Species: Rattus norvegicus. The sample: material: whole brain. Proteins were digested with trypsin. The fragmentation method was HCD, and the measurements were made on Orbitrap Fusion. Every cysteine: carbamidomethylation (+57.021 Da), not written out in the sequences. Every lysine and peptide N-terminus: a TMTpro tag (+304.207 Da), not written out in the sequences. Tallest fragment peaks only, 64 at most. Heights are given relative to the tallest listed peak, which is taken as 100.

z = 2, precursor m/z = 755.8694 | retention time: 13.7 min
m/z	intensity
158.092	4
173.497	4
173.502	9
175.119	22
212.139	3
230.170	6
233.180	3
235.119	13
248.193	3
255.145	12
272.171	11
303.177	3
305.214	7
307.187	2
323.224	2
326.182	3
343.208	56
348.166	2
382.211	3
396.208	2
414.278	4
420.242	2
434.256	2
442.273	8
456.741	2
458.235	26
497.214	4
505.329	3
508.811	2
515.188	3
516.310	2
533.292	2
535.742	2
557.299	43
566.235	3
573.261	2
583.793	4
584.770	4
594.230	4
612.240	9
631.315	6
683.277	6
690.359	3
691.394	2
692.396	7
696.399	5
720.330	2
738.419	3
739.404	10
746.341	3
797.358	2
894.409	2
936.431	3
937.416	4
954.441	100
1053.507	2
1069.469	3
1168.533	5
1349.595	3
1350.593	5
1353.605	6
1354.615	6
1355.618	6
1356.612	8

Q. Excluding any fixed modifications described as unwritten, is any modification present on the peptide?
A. The answer is no.

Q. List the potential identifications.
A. HDPHFDDAPR
Conf.: 0.99

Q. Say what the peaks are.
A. 954.44 (y(8)), 343.21 (y(3)), 557.30 (b(2)), 458.24 (y(4)), 175.12 (y(1)), 235.12 (internal-PH), 255.15 (y(2)-NH3), 272.17 (y(2)), 612.24 (internal-PHFDD), 442.27 (b(1)), 305.21 (whole tag), 683.28 (internal-PHFDDA), 1168.53 (b(7)), 584.77 (b(7)++), 414.28 (a(1)), 497.21 (internal-DPHF), 937.42 (y(8)-NH3), 158.09 (y(1)-NH3), 1069.47 (y(9)), 326.18 (y(3)-NH3), 936.43 (y(8)-H2O), 515.19 (internal-HFDD), 573.26 (y(5)), 1053.51 (b(6)), 720.33 (y(6))

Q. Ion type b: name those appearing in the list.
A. b1, b2, b6 and b7.